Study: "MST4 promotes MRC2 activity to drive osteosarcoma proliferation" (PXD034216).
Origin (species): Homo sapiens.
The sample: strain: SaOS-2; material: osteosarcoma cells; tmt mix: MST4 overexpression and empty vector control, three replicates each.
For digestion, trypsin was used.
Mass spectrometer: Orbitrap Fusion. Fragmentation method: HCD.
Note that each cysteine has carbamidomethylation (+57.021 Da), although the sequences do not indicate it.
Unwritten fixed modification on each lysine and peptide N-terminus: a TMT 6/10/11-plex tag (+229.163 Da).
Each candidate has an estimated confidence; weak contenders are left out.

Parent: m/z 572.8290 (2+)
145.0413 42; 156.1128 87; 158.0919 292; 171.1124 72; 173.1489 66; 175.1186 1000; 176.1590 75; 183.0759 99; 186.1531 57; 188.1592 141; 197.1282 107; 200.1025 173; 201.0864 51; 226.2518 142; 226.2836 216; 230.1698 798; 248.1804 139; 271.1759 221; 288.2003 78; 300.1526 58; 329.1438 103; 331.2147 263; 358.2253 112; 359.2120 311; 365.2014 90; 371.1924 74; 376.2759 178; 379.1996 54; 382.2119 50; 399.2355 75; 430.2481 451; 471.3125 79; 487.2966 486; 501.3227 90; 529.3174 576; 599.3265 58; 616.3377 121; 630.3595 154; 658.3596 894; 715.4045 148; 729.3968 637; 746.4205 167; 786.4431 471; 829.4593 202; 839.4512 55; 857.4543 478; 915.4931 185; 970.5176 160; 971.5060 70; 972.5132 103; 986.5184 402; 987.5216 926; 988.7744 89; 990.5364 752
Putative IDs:
1. EAVEAQIR [almost certain]
Theoretical neutral mass: 1143.6451 Da | Error: -1.4 ppm | Matched intensity: 65% | Protein: Lipopolysaccharide-responsive and beige-like anchor protein (LRBA, P50851) | Position in protein: 2465-2472 | Species: Homo sapiens | Measured neutral mass: 1143.643 Da
Assignments:
- y1-NH3+, 158.09
- AV internal, 171.11
- y1+, 175.12
- EA-H2O internal, 183.08
- AQ internal, 200.10
- EA internal, 201.09
- whole tag, 230.17
- y2-NH3+, 271.18
- y2+, 288.20
- AVE internal, 300.15
- EAQ internal, 329.14
- a1+, 331.21
- b1+, 359.21
- AVEA internal, 371.19
- y3-NH3+, 399.24
- b2+, 430.25
- y4+, 487.30
- a3+, 501.32
- b3+, 529.32
- y5+, 616.34
- a4+, 630.36
- b4+, 658.36
- y6+, 715.40
- b5+, 729.40
- y7+, 786.44
- a6+, 829.46
- b6-H2O+, 839.45
- b6+, 857.45